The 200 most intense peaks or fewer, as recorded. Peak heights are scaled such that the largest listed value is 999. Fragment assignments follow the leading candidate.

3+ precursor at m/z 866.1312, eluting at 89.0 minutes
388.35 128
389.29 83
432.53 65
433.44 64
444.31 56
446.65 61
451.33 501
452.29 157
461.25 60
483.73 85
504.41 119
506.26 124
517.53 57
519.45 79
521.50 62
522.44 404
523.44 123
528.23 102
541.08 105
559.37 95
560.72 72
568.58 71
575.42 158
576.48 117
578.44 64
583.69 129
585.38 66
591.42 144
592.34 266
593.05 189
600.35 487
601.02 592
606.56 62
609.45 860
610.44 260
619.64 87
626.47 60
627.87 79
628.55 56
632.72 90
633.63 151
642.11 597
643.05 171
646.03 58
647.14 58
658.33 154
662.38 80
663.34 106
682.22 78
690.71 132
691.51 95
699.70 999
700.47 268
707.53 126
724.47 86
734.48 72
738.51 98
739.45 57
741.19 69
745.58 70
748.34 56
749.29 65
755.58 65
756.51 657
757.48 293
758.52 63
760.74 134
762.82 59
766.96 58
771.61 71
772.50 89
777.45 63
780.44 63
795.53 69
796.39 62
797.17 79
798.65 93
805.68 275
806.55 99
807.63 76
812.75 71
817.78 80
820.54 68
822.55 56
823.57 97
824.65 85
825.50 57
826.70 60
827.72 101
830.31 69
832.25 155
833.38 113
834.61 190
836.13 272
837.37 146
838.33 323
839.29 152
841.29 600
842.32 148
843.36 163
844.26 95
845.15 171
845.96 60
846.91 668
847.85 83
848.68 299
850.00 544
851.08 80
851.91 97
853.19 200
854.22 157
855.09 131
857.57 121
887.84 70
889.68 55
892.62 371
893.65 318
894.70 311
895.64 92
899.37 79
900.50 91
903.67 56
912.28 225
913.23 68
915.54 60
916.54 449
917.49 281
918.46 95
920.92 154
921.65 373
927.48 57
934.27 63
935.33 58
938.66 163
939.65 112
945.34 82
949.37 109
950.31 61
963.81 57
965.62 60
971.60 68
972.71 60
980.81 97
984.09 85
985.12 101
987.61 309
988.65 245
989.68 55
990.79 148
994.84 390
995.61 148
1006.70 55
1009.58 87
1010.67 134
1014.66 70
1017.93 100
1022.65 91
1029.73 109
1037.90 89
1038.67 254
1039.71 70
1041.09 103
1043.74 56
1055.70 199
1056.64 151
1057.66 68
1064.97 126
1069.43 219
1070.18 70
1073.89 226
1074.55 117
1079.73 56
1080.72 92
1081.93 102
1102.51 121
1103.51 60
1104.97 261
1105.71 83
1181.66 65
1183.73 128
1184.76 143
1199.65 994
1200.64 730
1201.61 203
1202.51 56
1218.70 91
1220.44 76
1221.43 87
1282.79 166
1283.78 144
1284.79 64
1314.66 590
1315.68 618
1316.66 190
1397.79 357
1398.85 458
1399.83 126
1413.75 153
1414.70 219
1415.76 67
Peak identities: 451.33: y1 | 522.44: y2 | 609.45: y3 | 756.51: y4 | 916.54: y5 | 987.61: y6 | 1102.51: y7 | 1199.65: y8 | 600.35: y8 2+ | 1314.66: y9 | 1413.75: y10 | 707.53: y10 2+ | 853.19: y12 2+ | 892.62: b6 | 1055.70: b7 | 1183.73: b8 | 1282.79: b9 | 642.11: b9 2+ | 1397.79: b10 | 699.70: b10 2+ | 805.68: b12 2+ | 841.29: b13 2+ | 994.84: b15 2+ | 504.41: y2-H2O | 738.51: y4-H2O | 1181.66: y8-H2O | 452.29: y1 M+1 | 523.44: y2 M+1 | 610.44: y3 M+1 | 757.48: y4 M+1 | 917.49: y5 M+1 | 988.65: y6 M+1 | 1056.64: b7 M+1 | 1103.51: y7 M+1 | 1200.64: y8 M+1 | 1283.78: b9 M+1
Rank 1: FGIAAK[+304.2071]YQVDPDAC[+57.0215]FSAK[+304.2071]
Reliability: high, 99%
Error: +2.5 ppm | Matched intensity: 39% | Bond coverage: 12 of 17 | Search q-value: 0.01 | Protein's organism: Rattus norvegicus | Measured neutral mass: 2595.372 Da

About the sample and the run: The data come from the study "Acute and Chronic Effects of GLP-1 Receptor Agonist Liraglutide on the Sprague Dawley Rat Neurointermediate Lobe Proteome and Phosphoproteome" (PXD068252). Origin (species): Rattus norvegicus. Trypsin digestion, TMTpro 16-plex labelling, high pH reversed-phase fractionation (20 fractions), optional TiO2/FeNTA phosphopeptide enrichment, nano-LC-MS/MS on Orbitrap Fusion Lumos. Experimental condition: material: neurointermediate lobe of pituitary; strain: Sprague Dawley; fraction: 10. Proteolysis was carried out with trypsin. The measurements used Orbitrap Fusion Lumos as the mass spectrometer and CID for fragmentation. Fragments were measured at unit resolution, so match them within 0.5 m/z.